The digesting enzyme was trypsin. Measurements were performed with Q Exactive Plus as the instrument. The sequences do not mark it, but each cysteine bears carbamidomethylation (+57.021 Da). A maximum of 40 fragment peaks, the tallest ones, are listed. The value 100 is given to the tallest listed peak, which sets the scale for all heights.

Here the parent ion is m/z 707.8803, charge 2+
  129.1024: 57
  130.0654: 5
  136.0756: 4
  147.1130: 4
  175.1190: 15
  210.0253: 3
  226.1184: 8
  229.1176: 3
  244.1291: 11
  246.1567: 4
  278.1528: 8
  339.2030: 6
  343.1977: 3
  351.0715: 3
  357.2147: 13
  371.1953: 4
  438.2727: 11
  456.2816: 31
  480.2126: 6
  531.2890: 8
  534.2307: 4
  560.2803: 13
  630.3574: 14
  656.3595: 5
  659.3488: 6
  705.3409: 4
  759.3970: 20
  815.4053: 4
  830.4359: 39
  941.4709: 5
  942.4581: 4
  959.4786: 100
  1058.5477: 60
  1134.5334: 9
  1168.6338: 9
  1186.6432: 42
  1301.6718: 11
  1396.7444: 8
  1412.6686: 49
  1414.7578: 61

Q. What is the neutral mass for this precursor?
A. Neutral mass = 2 × (m/z − 1.00728) = 1413.746 Da.

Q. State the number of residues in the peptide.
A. Its length is 12 residues.

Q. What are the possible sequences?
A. LDKVEAEVQIDR
Certainty: firm

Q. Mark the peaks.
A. 175.1190 y(1); 531.2890 y(4); 630.3574 y(5); 759.3970 y(6); 830.4359 y(7); 959.4786 y(8); 1058.5477 y(9); 1186.6432 y(10); 1301.6718 y(11); 229.1176 b(2); 357.2147 b(3); 456.2816 b(4); 656.3595 b(6); 371.1953 y(6)-H2O++; 941.4709 y(8)-H2O; 942.4581 y(8)-NH3; 1168.6338 y(10)-H2O; 339.2030 b(3)-H2O; 438.2727 b(4)-H2O; 1414.7578 precursor; 244.1291 DK internal; 343.1977 DKV internal

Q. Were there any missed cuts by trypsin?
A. The missed-cleavage count is 1, with no cut after K3.